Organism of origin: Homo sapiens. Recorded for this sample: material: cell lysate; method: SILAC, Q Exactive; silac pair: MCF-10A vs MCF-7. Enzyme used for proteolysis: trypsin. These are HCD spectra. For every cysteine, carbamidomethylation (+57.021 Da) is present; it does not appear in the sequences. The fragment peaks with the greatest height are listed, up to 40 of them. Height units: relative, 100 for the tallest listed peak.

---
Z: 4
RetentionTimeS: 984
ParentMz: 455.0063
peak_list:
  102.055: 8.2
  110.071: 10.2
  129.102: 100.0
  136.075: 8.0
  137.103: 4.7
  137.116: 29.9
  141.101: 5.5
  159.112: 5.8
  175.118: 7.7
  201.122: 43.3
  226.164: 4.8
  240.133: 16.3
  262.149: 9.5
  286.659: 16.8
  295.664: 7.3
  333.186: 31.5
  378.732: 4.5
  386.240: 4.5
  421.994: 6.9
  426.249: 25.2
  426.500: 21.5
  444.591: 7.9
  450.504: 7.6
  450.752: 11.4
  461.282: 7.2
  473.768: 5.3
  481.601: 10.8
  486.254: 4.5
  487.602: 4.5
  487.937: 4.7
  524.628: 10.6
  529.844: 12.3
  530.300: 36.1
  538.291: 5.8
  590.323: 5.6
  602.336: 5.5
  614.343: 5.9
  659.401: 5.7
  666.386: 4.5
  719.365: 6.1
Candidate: DLKEKKEKVEEKASR 99%
Elemental formula: C77H137N23O27
Error: -5.1 ppm
Cleavages seen: 13 of 14
Observed mass: 1815.996 Da
Order not shown by the fragments: K8-V9
Peak labels: a(2) at 201.122, y(13)^3+ at 530.300, y(3) at 333.186, y(14)^4+ at 426.249, y(14)^4+ isotope at 426.500, y(5)-18^2+ at 286.659, parent-17^4+ at 450.752, y(2) at 262.149, immonium E at 102.055, y(11)^3+ at 444.591, y(1) at 175.118, parent-18^4+ at 450.504, y(5)^2+ at 295.664, y(4) at 461.282, y(6) at 719.365, b(5) at 614.343, y(9)^2+ at 538.291, y(5) at 590.323, y(10)^2+ at 602.336, y(8)^2+ at 473.768, y(12)^3+ isotope at 487.937, y(12)^3+ at 487.602, y(11)^2+ at 666.386, b(4) at 486.254, KEK internal at 386.240